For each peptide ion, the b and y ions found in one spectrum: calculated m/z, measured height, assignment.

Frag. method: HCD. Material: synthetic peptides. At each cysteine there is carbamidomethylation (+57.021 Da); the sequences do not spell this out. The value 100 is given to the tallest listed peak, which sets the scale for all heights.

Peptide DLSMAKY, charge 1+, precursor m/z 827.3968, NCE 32
182.081	5	y(1)+
229.118	39	b(2)+
310.176	62	y(2)+
316.150	100	b(3)+
381.213	30	y(3)+
447.191	18	b(4)+
512.254	9	y(4)+
518.228	17	b(5)+
599.286	14	y(5)+
712.370	7	y(6)+

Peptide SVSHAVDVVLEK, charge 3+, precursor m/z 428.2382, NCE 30
147.113	100	y(1)+
187.108	47	b(2)+
276.155	55	y(2)+
389.239	96	y(3)+
411.199	15	b(4)+
482.236	30	b(5)+
488.308	72	y(4)+
505.287	39	y(9)++
548.803	80	y(10)++
581.304	13	b(6)+
587.376	22	y(5)+
598.338	11	y(11)++
696.331	83	b(7)+
702.403	37	y(6)+
795.400	30	b(8)+
801.472	26	y(7)+
872.509	75	y(8)+

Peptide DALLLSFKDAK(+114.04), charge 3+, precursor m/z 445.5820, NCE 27
187.071	71	b(2)+
261.156	21	y(1)+
300.155	44	b(3)+
332.193	8	y(2)+
405.211	6	y(6)++
413.239	12	b(4)+
447.220	9	y(3)+
461.753	22	y(7)++
518.295	14	y(8)++
537.795	4	b(10)++
575.315	17	y(4)+
722.383	28	y(5)+
809.415	100	y(6)+
922.499	56	y(7)+
1035.583	6	y(8)+

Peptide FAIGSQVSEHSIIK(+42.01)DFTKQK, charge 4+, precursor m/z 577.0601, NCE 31
147.113	16	y(1)+
219.113	90	b(2)+
275.171	14	y(2)+
326.195	4	y(5)++
389.218	3	b(4)+
403.266	9	y(3)+
468.761	5	y(7)++
504.314	12	y(4)+
525.303	11	y(8)++
534.954	3	y(13)+++
567.977	9	y(14)+++
625.361	4	y(10)++
639.674	16	y(16)+++
651.382	22	y(5)+
658.681	43	y(17)+++
693.891	31	y(11)++
696.376	21	y(18)+++
720.376	3	b(19)+++
758.412	10	y(12)++
766.409	34	y(6)+
801.928	100	y(13)++
851.462	71	y(14)++
915.491	18	y(15)++
936.515	30	y(7)+
959.007	19	y(16)++
987.518	88	y(17)++
1049.599	19	y(8)+
1162.683	9	y(9)+
1249.715	18	y(10)+

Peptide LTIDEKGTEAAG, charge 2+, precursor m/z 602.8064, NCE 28
147.076	55	y(2)+
215.139	100	b(2)+
218.114	14	y(3)+
347.156	4	y(4)+
443.250	8	b(4)+
494.253	25	b(9)++
495.741	10	y(10)++
529.772	44	b(10)++
546.264	4	y(11)++
565.290	19	b(11)++
572.293	8	b(5)+
633.320	13	y(7)+
700.388	4	b(6)+
762.363	23	y(8)+
858.457	6	b(8)+
877.390	58	y(9)+
987.499	26	b(9)+
990.474	90	y(10)+
1058.536	41	b(10)+
1091.521	24	y(11)+